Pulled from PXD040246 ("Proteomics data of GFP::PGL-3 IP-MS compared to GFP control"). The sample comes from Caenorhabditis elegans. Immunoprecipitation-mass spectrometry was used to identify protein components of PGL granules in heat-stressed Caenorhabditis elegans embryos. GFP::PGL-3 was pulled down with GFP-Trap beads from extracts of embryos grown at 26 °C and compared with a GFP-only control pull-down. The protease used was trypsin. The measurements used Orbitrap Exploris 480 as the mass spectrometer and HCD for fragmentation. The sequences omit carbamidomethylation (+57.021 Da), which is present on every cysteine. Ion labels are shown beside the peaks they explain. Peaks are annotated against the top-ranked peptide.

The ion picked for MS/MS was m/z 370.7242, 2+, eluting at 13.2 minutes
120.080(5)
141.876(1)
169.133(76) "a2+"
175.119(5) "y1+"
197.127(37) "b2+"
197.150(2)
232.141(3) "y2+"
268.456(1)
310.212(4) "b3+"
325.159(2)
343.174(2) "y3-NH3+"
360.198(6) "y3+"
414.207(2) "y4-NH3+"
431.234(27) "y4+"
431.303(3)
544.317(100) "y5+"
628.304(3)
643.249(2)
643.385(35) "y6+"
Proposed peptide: PVLAQGR, 99%
PTMs: none | Mass error: -0.3 ppm | Bonds covered: 6 of 6 | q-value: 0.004 | Stretches of unproven order: none